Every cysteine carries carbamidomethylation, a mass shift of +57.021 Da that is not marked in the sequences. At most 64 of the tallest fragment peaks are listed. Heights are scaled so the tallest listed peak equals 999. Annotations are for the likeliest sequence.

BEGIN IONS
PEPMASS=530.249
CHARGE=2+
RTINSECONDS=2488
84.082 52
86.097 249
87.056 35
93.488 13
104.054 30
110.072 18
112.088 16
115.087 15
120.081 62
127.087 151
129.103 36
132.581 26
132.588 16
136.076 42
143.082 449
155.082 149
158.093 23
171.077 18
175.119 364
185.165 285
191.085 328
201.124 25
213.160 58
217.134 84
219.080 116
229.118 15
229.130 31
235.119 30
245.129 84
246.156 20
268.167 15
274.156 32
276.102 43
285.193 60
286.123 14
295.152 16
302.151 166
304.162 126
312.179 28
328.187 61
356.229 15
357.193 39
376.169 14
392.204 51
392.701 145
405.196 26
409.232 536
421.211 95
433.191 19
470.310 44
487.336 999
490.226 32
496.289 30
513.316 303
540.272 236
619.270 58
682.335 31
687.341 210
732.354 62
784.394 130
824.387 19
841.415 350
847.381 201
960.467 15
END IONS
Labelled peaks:
  104.054 Imm-M
  110.072 Imm-H
  112.088 Imm-R-NH3
  120.081 Imm-F
  158.093 y1-NH3+
  175.119 y1+
  191.085 a2+
  219.080 b2+
  276.102 b3+
  286.123 int MGP
  295.152 y2-NH3+
  302.151 int GPF
  312.179 y2+
  376.169 int PFM
  392.204 y3-NH3+
  392.701 y6++
  409.232 y3+
  421.211 y7++
  433.191 int MGPF
  540.272 y4+
  687.341 y5+
  784.394 y6+
  824.387 y7-NH3+
  841.415 y7+
Hits: {"SMGPFMPHR": "almost certain, 99%"}
Elemental formula: C46H70N14O11S2
Calculated mass: 1058.4790 Da
Share of listed intensity explained: 43%
Cleavages seen: 7 of 8
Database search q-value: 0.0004
From protein: Fructose-1,6-bisphosphate aldolase/phosphatase (fbp, A0A2L1C9W3)
Organism: Methanococcus maripaludis
Precursor neutral mass: 1058.483 Da

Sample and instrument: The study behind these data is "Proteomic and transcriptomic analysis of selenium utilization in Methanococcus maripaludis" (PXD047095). Species: Methanococcus maripaludis. Conditions of this sample: strain: JJ (DSM 2067); genome: CP026606; material: cells; medium: McSe medium. Enzyme: trypsin. Instrument: Q Exactive (fragmentation by HCD).